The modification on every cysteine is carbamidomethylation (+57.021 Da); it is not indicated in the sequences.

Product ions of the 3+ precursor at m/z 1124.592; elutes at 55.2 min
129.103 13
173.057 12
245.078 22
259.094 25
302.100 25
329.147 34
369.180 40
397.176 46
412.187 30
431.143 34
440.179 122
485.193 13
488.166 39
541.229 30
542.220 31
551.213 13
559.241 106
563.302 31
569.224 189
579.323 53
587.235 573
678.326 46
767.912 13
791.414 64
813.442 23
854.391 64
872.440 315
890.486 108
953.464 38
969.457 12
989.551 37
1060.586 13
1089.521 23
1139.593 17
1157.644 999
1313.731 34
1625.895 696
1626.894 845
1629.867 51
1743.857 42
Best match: SKAYYHLLEQVAPKGDEEGVPAVVIDMSGLR
P(correct): 90%
Mods: none
Bond coverage: 9 of 30
Protein: Plastin-2 (LCP1, P13796)
Stretches of unproven order: S1-K14, G15-E18, G19-V20, M27-R31
Assignments: 1157.644 [y11], 872.440 [y17^2+], 890.486 [y8], 791.414 [y7], 579.323 [y11^2+], 678.326 [y6], 1743.857 [y17], 989.551 [y9], 431.143 [internal GDEE], 1313.731 [y13], 563.302 [y5], 302.100 [internal GDE], 1060.586 [y10]

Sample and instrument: Sample from Homo sapiens. For these spectra the fragmentation method was HCD.